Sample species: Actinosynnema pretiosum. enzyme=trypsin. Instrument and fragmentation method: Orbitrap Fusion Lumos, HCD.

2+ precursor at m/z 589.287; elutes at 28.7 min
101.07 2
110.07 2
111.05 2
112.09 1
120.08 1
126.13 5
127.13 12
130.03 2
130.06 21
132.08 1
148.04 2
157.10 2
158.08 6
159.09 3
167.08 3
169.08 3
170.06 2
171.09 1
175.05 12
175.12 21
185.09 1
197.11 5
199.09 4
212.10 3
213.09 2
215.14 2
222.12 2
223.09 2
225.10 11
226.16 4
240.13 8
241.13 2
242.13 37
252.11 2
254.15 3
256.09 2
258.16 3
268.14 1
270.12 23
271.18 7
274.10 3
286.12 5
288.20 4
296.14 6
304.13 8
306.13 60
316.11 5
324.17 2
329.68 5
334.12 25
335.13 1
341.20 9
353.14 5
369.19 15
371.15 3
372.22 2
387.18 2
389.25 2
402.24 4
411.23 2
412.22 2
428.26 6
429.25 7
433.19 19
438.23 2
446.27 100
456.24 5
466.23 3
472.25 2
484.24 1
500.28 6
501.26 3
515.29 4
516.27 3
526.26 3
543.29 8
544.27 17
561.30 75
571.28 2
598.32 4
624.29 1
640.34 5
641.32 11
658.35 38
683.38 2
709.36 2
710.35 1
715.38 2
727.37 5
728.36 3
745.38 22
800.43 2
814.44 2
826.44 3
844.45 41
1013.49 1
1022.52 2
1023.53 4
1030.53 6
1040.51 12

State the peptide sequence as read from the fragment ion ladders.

For precursor m/z 589.287 and charge 2+: neutral mass 1176.559 Da.

With water plus a proton (19.018) as the starting point, the y ladder from the C-terminus reads:
y1 175.12: +156.10 = R
y2 288.20: +113.08 = L/I
y3 389.25: +101.05 = T
y4 446.27: +57.02 = G
y5 561.30: +115.03 = a mass that would fit D
y6 658.35: +97.05 = P
y7 745.38: +87.03 = S
y8 844.45: +99.07 = V
y9 1030.53: +186.08 = W
Remaining mass between the last y ion and MH+: 147.04 = M(+15.99)

b-ion ladder, read starting at the N-terminus, from a single proton (1.007):
b2 334.12: +333.11 = a gap that may be M(+15.99) + W (this step gives no order)
b3 433.19: +99.07 = V

Partial sequence: M(+15.99)WVSP<gap 115.03>GTLR. L stands for leucine or isoleucine, which have the same mass.

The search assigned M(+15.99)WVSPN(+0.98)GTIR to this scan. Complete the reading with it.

115.03 = N(+0.98) (calculated 115.027)
Its calculated mass is 1176.560 Da, and the precursor gives 1176.559.

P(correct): 99%
Peak annotations: 112.09 [imm R-17]; 157.10 [int. SP-28]; 159.09 [imm W]; 167.08 [int. SP-18]; 175.12 [y1]; 185.09 [int. SP]; 213.09 [int. PN(+0.98)]; 215.14 [int. TI]; 256.09 [int. N(+0.98)GT-18]; 270.12 [b2-64]; 271.18 [y2-17]; 274.10 [int. N(+0.98)GT]; 288.20 [y2]; 306.13 [a2]; 316.11 [b2-18]; 329.68 [y6^2]; 334.12 [b2]; 369.19 [b3-64]; 371.15 [int. PN(+0.98)GT]; 372.22 [y3-17]; 387.18 [int. N(+0.98)GTI]; 389.25 [y3]; 428.26 [y4-18]; 429.25 [y4-17]; 433.19 [b3]; 446.27 [y4]; 484.24 [int. PN(+0.98)GTI]; 543.29 [y5-18]; 544.27 [y5-17]; 561.30 [y5]; 640.34 [y6-18]; 641.32 [y6-17]; 658.35 [y6]; 727.37 [y7-18]; 728.36 [y7-17]; 745.38 [y7]; 826.44 [y8-18]; 844.45 [y8]; 1030.53 [y9]